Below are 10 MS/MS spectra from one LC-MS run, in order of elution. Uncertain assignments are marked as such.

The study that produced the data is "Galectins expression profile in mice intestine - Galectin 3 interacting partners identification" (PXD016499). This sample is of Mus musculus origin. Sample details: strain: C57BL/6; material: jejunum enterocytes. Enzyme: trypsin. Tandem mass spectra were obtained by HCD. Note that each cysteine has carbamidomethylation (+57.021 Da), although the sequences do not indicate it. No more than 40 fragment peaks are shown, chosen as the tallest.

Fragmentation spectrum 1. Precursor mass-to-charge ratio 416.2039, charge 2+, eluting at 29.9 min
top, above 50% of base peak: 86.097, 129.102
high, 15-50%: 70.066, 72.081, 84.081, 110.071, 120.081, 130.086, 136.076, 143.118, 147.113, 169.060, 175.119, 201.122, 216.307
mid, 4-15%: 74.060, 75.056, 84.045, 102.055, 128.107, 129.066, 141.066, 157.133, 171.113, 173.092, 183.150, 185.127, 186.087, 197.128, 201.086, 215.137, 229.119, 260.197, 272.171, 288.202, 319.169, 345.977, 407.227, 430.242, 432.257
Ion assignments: nothing assigned
Ranked matches: no confident match

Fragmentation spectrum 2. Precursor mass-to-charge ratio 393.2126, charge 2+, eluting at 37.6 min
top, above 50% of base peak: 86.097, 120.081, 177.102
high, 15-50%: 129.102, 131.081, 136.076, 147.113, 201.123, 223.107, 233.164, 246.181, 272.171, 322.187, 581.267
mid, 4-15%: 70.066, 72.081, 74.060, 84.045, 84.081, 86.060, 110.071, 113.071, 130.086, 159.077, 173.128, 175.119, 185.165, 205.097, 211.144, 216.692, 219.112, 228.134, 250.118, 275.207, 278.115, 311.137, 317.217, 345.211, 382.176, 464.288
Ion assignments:
m/z 147.113: y(1) +K
m/z 246.181: y(2) +V
m/z 317.217: y(3) +A
m/z 464.288: y(4) +F
m/z 159.077: b(2) +GT
m/z 129.102: y(1)-H2O
m/z 130.086: y(1)-NH3
m/z 131.081: a(2)
m/z 382.176: int YFA
m/z 72.081: imm. V
m/z 74.060: imm. T
m/z 84.081: imm. K-NH3
m/z 120.081: imm. F
m/z 136.076: imm. Y
Ranked matches:
- GTYFAVK: 0.90

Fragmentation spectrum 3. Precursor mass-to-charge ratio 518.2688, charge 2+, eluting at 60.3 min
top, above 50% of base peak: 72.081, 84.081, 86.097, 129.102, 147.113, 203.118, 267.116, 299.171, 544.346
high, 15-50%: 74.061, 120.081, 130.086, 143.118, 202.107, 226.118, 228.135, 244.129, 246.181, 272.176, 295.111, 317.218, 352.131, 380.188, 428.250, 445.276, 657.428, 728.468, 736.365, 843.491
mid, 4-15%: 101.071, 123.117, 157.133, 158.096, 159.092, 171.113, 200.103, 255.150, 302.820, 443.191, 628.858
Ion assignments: nothing assigned
Ranked matches: not identified
Part of the spectrum fits: M[+15.9949]FGIDKDAIVQAVK (3+, m/z 517.61): y(1) 147.113, y(2) 246.181, b(2) 295.111, y(3) 317.218, b(3) 352.131, y(4) 445.276, y(5) 544.346, y(6) 657.428, y(7) 728.468, y(8) 843.491

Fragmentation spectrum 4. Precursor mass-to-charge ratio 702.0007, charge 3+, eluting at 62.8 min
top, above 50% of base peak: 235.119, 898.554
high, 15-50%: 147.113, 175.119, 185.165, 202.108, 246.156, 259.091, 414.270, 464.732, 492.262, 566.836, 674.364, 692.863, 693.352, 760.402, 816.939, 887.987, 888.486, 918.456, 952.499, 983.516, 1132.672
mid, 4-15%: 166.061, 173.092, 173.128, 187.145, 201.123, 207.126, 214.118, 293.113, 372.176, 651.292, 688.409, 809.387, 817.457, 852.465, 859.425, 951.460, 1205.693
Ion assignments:
m/z 175.119: y(1) +R
m/z 246.156: y(2) +A
m/z 464.732: y(8)++
m/z 809.387: y(14)++
m/z 951.460: y(17)++ +GNL
Ranked matches:
- AMGNLQIDFADPQRADDAR: 0.85

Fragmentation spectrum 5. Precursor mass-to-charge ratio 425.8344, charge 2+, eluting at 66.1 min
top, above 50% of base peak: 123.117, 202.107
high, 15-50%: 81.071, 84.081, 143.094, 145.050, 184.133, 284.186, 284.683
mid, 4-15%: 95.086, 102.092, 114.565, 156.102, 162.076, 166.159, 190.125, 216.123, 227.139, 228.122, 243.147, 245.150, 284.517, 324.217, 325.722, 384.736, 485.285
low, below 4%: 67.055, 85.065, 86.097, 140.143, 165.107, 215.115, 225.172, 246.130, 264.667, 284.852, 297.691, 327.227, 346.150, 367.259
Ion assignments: nothing assigned
Ranked matches: not identified

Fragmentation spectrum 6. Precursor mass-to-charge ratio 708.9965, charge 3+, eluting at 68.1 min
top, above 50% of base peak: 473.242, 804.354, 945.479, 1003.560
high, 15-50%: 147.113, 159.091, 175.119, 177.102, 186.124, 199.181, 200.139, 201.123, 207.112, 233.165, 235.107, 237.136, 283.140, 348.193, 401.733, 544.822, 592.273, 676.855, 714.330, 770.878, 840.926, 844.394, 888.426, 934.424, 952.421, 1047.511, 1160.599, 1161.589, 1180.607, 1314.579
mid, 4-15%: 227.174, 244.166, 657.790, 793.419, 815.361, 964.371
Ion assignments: nothing assigned
Ranked matches: unidentified

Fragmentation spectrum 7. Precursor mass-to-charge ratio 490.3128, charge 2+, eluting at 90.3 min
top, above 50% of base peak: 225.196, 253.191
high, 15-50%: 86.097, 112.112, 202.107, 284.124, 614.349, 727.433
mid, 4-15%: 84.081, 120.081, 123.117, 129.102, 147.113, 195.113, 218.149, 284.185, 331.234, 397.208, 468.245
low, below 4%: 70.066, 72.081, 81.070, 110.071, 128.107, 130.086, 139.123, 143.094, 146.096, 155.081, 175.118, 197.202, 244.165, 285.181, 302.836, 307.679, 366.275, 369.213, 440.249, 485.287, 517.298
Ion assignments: nothing assigned
Ranked matches: unknown

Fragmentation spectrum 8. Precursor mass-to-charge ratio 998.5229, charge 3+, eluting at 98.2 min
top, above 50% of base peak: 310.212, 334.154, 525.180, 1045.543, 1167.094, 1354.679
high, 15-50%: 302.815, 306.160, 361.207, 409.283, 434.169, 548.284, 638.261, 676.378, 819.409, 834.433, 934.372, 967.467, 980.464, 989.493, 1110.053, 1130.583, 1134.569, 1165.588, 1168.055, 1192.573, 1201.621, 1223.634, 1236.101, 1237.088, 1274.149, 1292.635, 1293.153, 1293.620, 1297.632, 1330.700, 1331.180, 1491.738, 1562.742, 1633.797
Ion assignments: nothing assigned
Ranked matches: unassigned

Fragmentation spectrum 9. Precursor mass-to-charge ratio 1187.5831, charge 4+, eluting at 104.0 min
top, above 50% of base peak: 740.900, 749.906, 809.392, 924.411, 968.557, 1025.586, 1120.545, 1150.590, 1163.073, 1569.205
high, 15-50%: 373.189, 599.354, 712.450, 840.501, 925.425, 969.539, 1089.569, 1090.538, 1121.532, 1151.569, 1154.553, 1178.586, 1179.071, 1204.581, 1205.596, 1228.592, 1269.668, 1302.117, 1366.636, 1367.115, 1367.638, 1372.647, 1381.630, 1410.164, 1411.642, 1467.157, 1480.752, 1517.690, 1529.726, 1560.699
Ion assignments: nothing assigned
Ranked matches: no confident match

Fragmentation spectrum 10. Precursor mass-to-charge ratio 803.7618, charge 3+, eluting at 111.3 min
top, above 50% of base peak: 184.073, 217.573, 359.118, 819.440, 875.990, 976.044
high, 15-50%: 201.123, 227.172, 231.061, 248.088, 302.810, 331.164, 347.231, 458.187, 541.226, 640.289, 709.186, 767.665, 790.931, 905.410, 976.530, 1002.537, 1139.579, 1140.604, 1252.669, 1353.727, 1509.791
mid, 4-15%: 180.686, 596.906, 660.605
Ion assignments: nothing assigned
Ranked matches: unassigned